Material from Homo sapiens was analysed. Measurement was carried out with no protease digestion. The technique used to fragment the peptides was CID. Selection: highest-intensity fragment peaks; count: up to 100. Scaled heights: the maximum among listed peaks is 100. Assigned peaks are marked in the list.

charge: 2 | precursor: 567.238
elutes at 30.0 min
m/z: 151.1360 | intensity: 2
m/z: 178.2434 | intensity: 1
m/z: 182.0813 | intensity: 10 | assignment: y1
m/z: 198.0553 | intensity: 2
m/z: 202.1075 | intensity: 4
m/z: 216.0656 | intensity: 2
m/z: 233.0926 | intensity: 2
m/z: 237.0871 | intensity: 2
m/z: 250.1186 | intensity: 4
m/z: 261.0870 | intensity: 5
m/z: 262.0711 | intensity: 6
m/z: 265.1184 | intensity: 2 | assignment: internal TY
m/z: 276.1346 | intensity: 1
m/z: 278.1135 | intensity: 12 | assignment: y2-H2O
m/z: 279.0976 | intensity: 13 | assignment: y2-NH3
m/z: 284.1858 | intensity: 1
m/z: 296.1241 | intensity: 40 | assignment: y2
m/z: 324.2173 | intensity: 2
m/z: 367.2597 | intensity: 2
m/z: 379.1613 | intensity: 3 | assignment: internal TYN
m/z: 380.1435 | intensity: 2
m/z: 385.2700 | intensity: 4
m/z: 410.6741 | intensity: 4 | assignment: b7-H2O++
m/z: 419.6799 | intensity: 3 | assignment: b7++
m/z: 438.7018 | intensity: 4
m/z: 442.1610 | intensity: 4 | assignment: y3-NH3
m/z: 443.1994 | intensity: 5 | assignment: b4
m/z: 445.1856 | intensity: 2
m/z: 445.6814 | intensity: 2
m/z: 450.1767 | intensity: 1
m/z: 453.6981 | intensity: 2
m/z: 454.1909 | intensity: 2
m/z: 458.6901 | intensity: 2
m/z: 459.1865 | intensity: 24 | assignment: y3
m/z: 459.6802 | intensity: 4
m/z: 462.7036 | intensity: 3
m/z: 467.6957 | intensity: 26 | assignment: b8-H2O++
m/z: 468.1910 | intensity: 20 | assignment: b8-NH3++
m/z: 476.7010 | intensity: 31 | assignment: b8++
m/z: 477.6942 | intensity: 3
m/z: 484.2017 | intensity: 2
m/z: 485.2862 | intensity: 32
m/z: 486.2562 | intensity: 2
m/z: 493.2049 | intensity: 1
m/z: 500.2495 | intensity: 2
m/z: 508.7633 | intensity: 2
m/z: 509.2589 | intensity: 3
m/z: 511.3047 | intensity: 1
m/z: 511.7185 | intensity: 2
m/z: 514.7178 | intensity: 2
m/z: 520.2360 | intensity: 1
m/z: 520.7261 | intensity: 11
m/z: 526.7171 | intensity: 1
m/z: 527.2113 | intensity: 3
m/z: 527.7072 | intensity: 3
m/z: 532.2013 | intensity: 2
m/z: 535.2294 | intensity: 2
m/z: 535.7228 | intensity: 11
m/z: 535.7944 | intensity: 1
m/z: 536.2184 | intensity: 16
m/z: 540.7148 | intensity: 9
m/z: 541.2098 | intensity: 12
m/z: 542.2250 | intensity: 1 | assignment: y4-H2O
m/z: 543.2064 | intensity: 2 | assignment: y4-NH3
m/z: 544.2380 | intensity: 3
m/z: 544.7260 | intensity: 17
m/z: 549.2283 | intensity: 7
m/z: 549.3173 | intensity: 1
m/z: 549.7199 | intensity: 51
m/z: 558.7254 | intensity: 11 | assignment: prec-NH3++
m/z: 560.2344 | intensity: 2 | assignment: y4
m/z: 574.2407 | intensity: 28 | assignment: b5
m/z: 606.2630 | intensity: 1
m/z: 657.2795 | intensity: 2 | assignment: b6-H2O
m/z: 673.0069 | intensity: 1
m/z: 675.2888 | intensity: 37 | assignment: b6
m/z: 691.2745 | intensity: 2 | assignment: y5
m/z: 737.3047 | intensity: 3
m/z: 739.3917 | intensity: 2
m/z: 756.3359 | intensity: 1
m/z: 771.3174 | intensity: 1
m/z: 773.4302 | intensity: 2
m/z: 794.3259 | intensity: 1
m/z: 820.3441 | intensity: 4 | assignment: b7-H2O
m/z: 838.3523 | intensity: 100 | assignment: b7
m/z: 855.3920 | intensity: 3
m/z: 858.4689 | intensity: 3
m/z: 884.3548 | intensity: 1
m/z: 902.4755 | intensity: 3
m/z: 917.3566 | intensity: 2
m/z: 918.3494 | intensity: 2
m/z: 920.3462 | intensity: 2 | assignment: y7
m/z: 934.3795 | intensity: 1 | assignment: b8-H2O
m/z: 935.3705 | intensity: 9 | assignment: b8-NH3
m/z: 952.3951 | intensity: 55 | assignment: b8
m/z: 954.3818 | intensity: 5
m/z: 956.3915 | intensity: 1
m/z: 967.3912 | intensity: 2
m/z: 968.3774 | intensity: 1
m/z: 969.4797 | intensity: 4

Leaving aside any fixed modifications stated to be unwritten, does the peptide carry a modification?
No modification to report.

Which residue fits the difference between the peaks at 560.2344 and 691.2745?
The spacing of 131.0401 matches methionine (M), whose residue mass is 131.0405.

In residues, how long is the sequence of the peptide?
It has 9 residues.

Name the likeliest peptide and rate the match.
GRNDMTYNY
Match probability: 99%
Alternatives: none close

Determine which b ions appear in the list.
b4, b5, b6, b7 and b8.

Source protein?
AT-rich interactive domain-containing protein 1A (ARID1A, O14497), residues 1500 to 1508.